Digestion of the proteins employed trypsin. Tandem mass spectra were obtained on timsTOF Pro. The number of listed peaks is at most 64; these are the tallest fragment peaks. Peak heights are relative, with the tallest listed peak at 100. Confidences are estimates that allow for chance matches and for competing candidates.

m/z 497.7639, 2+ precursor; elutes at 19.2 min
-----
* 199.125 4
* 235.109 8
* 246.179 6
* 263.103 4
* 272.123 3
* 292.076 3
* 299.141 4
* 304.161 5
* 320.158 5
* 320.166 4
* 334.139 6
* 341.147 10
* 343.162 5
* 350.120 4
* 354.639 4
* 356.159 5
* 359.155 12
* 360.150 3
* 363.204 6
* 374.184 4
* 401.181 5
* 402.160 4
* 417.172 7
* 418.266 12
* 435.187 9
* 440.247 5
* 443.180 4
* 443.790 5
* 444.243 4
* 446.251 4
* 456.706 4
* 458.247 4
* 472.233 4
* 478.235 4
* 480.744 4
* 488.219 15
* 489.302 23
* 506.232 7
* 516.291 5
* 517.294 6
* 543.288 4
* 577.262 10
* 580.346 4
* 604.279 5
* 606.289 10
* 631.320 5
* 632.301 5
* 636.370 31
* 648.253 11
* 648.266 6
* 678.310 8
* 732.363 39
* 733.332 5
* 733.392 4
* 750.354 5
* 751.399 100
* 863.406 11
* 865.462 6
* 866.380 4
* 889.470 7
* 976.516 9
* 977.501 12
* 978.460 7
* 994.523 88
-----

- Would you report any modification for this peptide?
  No, none to report.

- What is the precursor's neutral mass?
  Computed: 993.513 Da. Method: (m/z − 1.00728) × 2.

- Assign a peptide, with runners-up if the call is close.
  {"DKDFATAVK": "almost certain, 99%"}

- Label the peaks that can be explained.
  246.179 y2 | 320.158 int FAT | 334.139 int DFA | 341.147 b3-18 | 359.155 b3 | 418.266 y4 | 435.187 int DFAT | 440.247 y8^2 | 488.219 b4-18 | 489.302 y5 | 506.232 b4 | 577.262 b5 | 636.370 y6 | 678.310 b6 | 733.392 y7-18 | 751.399 y7 | 994.523 precursor

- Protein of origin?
  Pyridine nucleotide-disulfide oxidoreductase domain-containing protein 2 (CCNA_03221, A0A0H3CEC1), residues 529 to 537.